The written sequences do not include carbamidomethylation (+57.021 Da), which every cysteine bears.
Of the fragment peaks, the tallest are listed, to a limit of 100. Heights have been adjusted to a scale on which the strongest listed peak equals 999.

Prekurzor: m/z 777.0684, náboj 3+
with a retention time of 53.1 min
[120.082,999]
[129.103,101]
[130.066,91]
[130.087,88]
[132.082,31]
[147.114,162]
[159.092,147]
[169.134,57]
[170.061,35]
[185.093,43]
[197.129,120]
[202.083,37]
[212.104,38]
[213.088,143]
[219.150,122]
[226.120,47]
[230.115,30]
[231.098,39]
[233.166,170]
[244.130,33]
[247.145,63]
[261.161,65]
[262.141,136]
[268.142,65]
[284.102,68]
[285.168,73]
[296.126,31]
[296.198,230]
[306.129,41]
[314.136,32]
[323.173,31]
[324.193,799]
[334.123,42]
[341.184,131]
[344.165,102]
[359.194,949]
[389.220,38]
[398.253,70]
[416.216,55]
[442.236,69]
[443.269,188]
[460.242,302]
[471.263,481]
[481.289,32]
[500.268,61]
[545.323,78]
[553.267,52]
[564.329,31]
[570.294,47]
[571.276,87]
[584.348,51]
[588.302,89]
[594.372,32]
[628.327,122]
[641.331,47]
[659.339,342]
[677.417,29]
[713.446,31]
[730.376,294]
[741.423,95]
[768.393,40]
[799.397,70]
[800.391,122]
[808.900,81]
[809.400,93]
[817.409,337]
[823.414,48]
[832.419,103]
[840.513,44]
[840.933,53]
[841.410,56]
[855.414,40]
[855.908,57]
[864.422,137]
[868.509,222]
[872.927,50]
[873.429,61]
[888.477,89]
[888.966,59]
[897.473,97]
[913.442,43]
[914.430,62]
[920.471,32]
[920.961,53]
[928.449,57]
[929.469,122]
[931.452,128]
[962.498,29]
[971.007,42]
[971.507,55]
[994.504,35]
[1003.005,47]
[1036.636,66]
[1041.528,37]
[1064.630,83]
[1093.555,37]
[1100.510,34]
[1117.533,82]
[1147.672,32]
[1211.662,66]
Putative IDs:
1) QIVFLQRPVMWNSAAQTPDK (90%)
Chemical formula: C105H165N29O29S
Calculated mass: 2328.2049 Da
Mass error: -9.2 ppm
Intensity explained: 71%
Measured neutral mass: 2328.183 Da
Residues whose order the peaks leave open: Q1-R7, P8-M10
Peak labels: y1 (147.11); y2 (262.14); y3 (359.19); y4 (460.24); y5 (588.30); y6 (659.34); y7 (730.38); y8 (817.41); y9 (931.45); y10 (1117.53); b7^2+ (443.27); y1-H2O (129.10); y1-NH3 (130.09); y2-H2O (244.13); y3-H2O (341.18); y4-H2O (442.24); y5-H2O (570.29); y5-NH3 (571.28); y6-H2O (641.33); y8-H2O (799.40); y9-H2O (913.44); y9-NH3 (914.43); y10-NH3 (1100.51); b3-NH3 (324.19); b4-NH3 (471.26); b5-NH3 (584.35); b7-NH3 (868.51); b9-NH3 (1064.63); PV-CO internal (169.13); PD-CO internal (185.09); PV internal (197.13); NS internal (202.08); QT-H2O internal (212.10); PD internal (213.09); VF-CO internal (219.15); QT internal (230.12); FL-CO internal (233.17); VF internal (247.15); FL internal (261.16); QR internal (285.17); TPD-H2O internal (296.13); TPD internal (314.14); FLQ internal (389.22); LQR internal (398.25); QRPV internal (481.29); FLQR internal (545.32); Imm-F (120.08); Imm-W (159.09)

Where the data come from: Species: Homo sapiens. Proteins were proteolysed with trypsin. The fragmentation method was HCD.